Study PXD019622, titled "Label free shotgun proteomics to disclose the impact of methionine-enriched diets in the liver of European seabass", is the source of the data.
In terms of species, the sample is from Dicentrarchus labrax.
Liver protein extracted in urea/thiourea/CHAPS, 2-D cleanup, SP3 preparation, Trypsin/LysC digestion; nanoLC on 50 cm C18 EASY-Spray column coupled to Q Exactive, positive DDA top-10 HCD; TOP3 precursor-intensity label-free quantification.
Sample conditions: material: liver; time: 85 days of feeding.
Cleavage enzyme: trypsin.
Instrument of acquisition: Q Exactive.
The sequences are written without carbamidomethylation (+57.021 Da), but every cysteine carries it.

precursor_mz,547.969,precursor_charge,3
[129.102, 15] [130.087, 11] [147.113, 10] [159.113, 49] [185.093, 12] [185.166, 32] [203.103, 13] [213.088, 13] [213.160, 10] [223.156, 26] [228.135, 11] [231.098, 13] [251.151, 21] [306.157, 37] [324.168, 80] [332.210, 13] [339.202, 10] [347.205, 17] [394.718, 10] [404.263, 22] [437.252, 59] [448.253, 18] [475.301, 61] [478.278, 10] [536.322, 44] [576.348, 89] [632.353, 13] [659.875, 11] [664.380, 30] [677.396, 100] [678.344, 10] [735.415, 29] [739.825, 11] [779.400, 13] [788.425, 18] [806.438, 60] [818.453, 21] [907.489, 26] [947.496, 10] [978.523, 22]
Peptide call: SVHIVQATETTATRK
Confidence in the match: secure
Mods: none; Intensity explained: 91%; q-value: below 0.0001
Peak annotations:
m/z 129.10: y1-H2O
m/z 130.09: y1-NH3
m/z 147.11: y1
m/z 159.11: a2
m/z 185.09: internal TT-H2O
m/z 185.17: internal IV-CO
m/z 203.10: internal TT
m/z 213.09: internal TE-H2O
m/z 213.16: internal IV
m/z 223.16: internal HI-CO
m/z 228.14: internal VQ
m/z 231.10: internal TE
m/z 251.15: internal HI
m/z 306.16: b3-H2O
m/z 324.17: b3
m/z 339.20: y6(2+)
m/z 394.72: y7-H2O(2+)
m/z 404.26: y3
m/z 437.25: b4
m/z 475.30: y4
m/z 478.28: internal HIVQ
m/z 536.32: b5
m/z 576.35: y5
m/z 659.88: y12(2+)
m/z 664.38: b6
m/z 677.40: y6
m/z 735.42: b7
m/z 788.43: y7-H2O
m/z 806.44: y7
m/z 818.45: b8-H2O
m/z 907.49: y8
m/z 947.50: b9-H2O
m/z 978.52: y9